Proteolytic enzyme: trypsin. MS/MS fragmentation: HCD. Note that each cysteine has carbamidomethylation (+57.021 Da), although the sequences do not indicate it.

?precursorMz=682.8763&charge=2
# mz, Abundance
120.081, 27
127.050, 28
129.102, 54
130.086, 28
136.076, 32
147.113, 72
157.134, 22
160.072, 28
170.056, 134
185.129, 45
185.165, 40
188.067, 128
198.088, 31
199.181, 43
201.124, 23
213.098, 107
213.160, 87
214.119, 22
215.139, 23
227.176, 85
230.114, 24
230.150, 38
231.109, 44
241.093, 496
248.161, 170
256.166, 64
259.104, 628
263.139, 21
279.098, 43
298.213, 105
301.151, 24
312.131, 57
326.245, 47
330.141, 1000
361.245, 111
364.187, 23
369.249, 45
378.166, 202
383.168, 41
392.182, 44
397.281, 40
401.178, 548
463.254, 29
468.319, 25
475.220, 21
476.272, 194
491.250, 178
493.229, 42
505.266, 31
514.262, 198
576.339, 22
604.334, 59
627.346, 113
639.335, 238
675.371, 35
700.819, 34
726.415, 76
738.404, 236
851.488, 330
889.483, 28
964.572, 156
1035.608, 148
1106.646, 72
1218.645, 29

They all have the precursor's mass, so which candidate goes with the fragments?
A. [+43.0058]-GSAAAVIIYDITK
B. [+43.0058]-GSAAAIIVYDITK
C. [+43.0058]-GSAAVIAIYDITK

The answer is B, [+43.0058]-GSAAAIIVYDITK. Matched ions (b and y): 15 for A, 19 for B and 13 for C.

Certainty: 99%
Peak identities:
- y1-H2O, 129.102
- y1-NH3, 130.086
- imm. Y, 136.076
- y1, 147.113
- int AI-CO, 157.134
- a2, 160.072
- b2-H2O, 170.056
- int AI, 185.129
- int IV-CO, 185.165
- b2, 188.067
- int II-CO, 199.181
- int IV, 213.160
- int AAA, 214.119
- int IT, 215.139
- int II, 227.176
- int SAA, 230.114
- y2-H2O, 230.150
- a3, 231.109
- b3-H2O, 241.093
- y2, 248.161
- int AAI, 256.166
- b3, 259.104
- int VY, 263.139
- int YD, 279.098
- int AII, 298.213
- int SAAA, 301.151
- b4-H2O, 312.131
- int IIV, 326.245
- b4, 330.141
- y3, 361.245
- int AAII, 369.249
- int VYD, 378.166
- b5-H2O, 383.168
- int YDI, 392.182
- int AIIV, 397.281
- b5, 401.178
- y4, 476.272
- int IVYD, 491.250
- int YDIT, 493.229
- b6, 514.262
- b7, 627.346
- y5, 639.335
- b8, 726.415
- y6, 738.404
- y7, 851.488
- b9, 889.483
- y8, 964.572
- y9, 1035.608
- y10, 1106.646
- b12, 1218.645